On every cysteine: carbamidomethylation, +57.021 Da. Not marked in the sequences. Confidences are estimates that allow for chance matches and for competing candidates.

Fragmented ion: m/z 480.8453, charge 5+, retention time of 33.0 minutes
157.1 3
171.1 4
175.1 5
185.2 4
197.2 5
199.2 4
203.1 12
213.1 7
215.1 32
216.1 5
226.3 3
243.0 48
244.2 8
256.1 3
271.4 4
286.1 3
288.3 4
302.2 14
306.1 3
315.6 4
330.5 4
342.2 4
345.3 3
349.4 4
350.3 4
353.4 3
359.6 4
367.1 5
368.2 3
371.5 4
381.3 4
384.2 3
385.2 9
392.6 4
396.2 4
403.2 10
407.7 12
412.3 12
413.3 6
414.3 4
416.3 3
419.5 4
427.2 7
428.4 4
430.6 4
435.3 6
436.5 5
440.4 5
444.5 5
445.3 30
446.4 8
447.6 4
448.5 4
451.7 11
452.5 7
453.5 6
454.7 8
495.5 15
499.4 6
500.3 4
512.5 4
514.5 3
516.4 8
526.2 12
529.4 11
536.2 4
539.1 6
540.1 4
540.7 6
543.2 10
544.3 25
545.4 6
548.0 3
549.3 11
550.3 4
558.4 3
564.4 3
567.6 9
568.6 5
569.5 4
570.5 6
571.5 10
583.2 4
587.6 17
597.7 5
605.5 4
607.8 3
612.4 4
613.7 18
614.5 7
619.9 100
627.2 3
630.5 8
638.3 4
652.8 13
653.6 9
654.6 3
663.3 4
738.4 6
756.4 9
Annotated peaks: a2 at 215.1; b2 at 243.0; a3 at 302.2; b4 at 445.3; b4 13C at 446.4; y10(2+) at 495.5; y5 at 529.4; b5 at 544.3; b5 13C at 545.4; y16(3+) at 549.3; y12(2+) at 567.6; y17(3+) at 587.6; y18(3+) at 619.9; y19(3+) at 652.8; b7 at 756.4
Call: LESDVPDLREIGSSGSKTSAHSK, probability 99%
Modified residues: none
Formula: C99H166N30O39
Mass error: -1.1 ppm
Share of listed intensity explained: 43%
Bonds covered: 8 of 22

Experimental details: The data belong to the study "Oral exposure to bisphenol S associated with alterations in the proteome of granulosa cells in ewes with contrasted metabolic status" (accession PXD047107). Species of origin: Ovis aries. The sample: strain: Ile-de-France; material: granulosa cells from preovulatory follicles; fraction: gel band 1. Cleavage enzyme: trypsin. For these measurements the instrument was LTQ Orbitrap Velos. Fragment m/z values are accurate only to about 0.5.